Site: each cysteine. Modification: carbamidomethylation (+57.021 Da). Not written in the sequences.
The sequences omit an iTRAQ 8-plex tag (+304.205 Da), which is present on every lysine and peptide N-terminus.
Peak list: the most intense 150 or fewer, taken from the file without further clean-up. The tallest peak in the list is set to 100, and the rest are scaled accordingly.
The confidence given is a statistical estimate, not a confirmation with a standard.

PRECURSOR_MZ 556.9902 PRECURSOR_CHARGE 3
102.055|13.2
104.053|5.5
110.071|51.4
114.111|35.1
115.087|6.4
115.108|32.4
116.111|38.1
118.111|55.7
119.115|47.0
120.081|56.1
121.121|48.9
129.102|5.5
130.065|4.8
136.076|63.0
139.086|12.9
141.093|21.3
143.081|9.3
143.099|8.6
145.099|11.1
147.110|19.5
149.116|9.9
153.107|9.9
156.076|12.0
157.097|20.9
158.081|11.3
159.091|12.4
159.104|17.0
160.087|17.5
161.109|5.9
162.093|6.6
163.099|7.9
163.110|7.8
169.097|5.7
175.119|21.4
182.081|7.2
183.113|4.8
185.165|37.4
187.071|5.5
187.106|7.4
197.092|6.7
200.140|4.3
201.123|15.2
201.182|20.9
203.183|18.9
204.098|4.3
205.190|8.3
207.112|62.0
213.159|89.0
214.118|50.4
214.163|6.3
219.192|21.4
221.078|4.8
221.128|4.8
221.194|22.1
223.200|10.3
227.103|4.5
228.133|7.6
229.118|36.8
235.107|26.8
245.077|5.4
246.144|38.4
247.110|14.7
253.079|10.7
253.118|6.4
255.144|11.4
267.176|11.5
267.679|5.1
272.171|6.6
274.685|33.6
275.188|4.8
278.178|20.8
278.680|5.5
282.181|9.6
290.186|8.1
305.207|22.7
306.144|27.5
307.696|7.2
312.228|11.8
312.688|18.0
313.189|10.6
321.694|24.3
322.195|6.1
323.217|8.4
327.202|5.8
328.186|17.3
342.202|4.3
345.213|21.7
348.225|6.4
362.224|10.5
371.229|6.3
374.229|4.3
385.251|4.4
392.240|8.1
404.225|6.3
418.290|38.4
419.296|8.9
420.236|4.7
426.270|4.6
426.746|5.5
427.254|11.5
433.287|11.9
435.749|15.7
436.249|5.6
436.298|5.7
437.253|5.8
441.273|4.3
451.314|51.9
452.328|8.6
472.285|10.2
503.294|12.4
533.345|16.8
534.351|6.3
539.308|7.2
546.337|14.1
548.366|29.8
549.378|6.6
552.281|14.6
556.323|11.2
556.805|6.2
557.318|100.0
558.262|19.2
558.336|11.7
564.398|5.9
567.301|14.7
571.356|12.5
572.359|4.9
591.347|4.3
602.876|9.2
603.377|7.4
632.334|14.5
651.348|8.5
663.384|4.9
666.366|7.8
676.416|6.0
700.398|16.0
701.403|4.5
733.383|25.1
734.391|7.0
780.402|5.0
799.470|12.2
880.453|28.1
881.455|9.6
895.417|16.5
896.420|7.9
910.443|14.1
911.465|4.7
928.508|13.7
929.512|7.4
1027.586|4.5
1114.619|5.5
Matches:
1. LHSVEVEVSLPR | 0.99
PTMs: only the fixed ones | Chemical formula: C67[13C]7H125N20[15N]O22 | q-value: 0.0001 | Measured neutral mass: 1667.949 Da
Ion assignments:
- y1, 175.119
- y2, 272.171
- y3, 385.251
- y4, 472.285
- y5, 571.356
- y6, 700.398
- y7, 799.470
- y8, 928.508
- y9, 1027.586
- y10, 1114.619
- b1, 418.290
- b2^2, 278.178
- b3^2, 321.694
- b4^2, 371.229
- b5^2, 435.749
- y2-NH3, 255.144
- y4-NH3^2, 228.133
- y8-NH3, 911.465
- b3-H2O^2, 312.688
- b4-H2O^2, 362.224
- b5-H2O^2, 426.746
- imm. E, 102.055
- imm. H, 110.071
- tag reporter, 114.111
- tag reporter, 115.108
- tag reporter, 116.111
- tag reporter, 118.111
- tag reporter, 119.115
- tag reporter, 121.121
- b2^2+i, 278.680
- b3-H2O^2+i, 313.189
- b3^2+i, 322.195
- b1+i, 419.296
- b5^2+i, 436.249
- y5+i, 572.359
- y6+i, 701.403
- y8+i, 929.512

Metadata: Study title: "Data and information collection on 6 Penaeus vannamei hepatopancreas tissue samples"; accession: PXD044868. The analysed material came from Penaeus vannamei. The sample: material: hepatopancreas; treatment: white spot syndrome virus infection; time: 12 h post infection. Proteins were cut into peptides with trypsin. What were the spectra measured on? Q Exactive HF.